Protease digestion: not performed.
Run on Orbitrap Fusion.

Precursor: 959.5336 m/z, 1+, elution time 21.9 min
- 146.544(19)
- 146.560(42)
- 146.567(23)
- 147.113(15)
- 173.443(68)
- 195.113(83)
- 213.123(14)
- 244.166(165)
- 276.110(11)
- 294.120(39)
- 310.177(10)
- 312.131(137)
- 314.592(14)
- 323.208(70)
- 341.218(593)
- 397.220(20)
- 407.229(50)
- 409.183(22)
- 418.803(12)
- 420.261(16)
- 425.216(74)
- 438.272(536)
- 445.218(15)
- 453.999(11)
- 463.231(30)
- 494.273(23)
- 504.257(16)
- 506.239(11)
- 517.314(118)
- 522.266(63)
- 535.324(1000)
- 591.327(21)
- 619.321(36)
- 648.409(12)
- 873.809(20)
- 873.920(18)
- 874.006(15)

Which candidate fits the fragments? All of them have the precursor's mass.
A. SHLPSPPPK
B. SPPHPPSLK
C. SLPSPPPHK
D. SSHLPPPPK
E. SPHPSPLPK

Option D, SSHLPPPPK. Matches (b and y ions) = 6 for A, 1 for B, 1 for C, 10 for D and 3 for E.

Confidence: 99%
Interpreted peaks: y1 147.113; int. PP 195.113; y2 244.166; b3 312.131; y3-H2O 323.208; y3 341.218; a4 397.220; y4-H2O 420.261; b4 425.216; y4 438.272; a5 494.273; b5-H2O 504.257; b5 522.266; y5 535.324; a6 591.327; b6 619.321; y6 648.409